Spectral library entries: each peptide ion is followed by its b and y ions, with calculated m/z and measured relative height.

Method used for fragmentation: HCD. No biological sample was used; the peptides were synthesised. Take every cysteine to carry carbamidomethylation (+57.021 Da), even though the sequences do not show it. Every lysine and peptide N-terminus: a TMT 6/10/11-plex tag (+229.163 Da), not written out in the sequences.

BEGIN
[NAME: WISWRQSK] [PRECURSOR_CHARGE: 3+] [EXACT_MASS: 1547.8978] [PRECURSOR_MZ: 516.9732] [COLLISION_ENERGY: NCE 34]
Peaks
1. 374.24;10 y4++
2. 376.28;56 y1+
3. 416.25;45 b1+
4. 463.31;100 y2+
5. 467.28;10 y5++
6. 479.78;96 b5++
7. 510.79;36 y6++
8. 529.33;65 b2+
9. 543.81;8 b6++
10. 567.34;76 y7++
11. 591.37;100 y3+
12. 616.37;98 b3+
13. 802.44;14 b4+
END

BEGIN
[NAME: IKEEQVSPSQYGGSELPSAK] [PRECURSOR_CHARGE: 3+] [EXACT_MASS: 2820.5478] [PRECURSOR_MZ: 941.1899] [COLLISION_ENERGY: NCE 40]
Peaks
1. 316.20;4 y4++
2. 343.25;8 b1+
3. 350.76;3 b2++
4. 376.28;30 y1+
5. 415.28;9 b3++
6. 447.31;21 y2+
7. 479.80;29 b4++
8. 534.34;21 y3+
9. 543.83;59 b5++
10. 593.37;24 b6++
11. 631.40;100 y4+
12. 636.88;27 b7++
13. 685.41;3 b8++
14. 700.51;8 b2+
15. 728.92;6 b9++
16. 744.48;12 y5+
17. 792.95;4 b10++
18. 829.55;7 b3+
19. 873.52;3 y6+
20. 958.60;11 b4+
21. 960.56;3 y7+
22. 1017.58;3 y8+
23. 1074.60;6 y9+
24. 1086.66;19 b5+
25. 1185.72;8 b6+
26. 1237.66;2 y10+
27. 1272.76;7 b7+
END

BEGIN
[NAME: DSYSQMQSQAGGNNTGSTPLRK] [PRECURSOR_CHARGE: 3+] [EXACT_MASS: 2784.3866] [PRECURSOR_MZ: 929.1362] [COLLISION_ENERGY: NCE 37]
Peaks
1. 345.20;55 b1+
2. 371.76;15 y4++
3. 376.28;55 y1+
4. 432.23;35 b2+
5. 465.80;5 y6++
6. 494.31;15 y7++
7. 544.83;10 y8++
8. 595.29;45 b3+
9. 601.86;5 y9++
10. 682.32;30 b4+
11. 687.39;10 y11++
12. 715.90;20 y12++
13. 742.51;20 y4+
14. 751.42;25 y13++
15. 810.38;100 b5+
16. 815.45;5 y14++
17. 858.96;25 y15++
18. 941.42;50 b6+
19. 987.61;25 y7+
20. 1052.54;10 y18++
21. 1069.48;35 b7+
22. 1088.66;10 y8+
23. 1096.06;15 y19++
24. 1156.51;20 b8+
25. 1202.71;10 y9+
26. 1221.11;10 y21++
27. 1284.57;20 b9+
28. 1355.61;10 b10+
29. 1373.77;10 y11+
30. 1430.79;25 y12+
31. 1501.83;15 y13+
32. 1716.92;10 y15+
END

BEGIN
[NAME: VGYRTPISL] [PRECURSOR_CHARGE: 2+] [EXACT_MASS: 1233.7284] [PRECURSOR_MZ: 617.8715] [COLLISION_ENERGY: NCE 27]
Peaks
1. 132.10;8 y1+
2. 219.13;72 y2+
3. 329.24;79 b1+
4. 353.22;20 b4++
5. 386.26;8 b2+
6. 403.74;62 b5++
7. 429.27;28 y4+
8. 508.81;86 b7++
9. 530.32;18 y5+
10. 549.32;8 b3+
11. 552.32;100 b8++
12. 686.42;5 y6+
13. 705.42;11 b4+
14. 806.47;4 b5+
15. 849.48;4 y7+
16. 906.50;43 y8+
17. 1016.61;10 b7+
END